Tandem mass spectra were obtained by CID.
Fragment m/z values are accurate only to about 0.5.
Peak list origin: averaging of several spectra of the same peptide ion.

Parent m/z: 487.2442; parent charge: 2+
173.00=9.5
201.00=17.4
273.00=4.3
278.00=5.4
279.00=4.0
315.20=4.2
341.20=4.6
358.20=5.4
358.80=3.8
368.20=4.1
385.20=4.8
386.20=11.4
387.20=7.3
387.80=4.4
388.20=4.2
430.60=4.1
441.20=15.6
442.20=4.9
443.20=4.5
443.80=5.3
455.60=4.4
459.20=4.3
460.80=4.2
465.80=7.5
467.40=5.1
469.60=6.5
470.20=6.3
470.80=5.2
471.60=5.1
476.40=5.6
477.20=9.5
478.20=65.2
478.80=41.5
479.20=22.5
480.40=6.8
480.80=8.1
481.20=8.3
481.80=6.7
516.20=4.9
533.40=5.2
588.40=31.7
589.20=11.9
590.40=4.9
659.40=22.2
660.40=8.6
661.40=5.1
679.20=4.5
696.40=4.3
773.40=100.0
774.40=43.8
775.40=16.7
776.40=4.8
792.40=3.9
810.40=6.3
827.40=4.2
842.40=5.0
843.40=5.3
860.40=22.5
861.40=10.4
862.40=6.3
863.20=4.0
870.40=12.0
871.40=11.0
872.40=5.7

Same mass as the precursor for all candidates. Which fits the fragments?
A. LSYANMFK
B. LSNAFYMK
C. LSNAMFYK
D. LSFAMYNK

B - LSNAFYMK. The b and y ion matches total 6 for A, 14 for B, 10 for C and 7 for D.

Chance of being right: 99%
Fragment annotation: 173.00 -> a2, 201.00 -> b2, 315.20 -> b3, 358.20 -> a4, 368.20 -> b4-H2O, 386.20 -> b4, 441.20 -> y3, 442.20 -> y3 M+1, 478.20 -> precursor-H2O^2+, 516.20 -> b5-NH3, 533.40 -> b5, 588.40 -> y4, 659.40 -> y5, 660.40 -> y5 M+1, 696.40 -> b6, 773.40 -> y6, 774.40 -> y6 M+1, 810.40 -> b7-NH3, 827.40 -> b7, 842.40 -> y7-H2O, 843.40 -> y7-NH3, 860.40 -> y7, 861.40 -> y7 M+1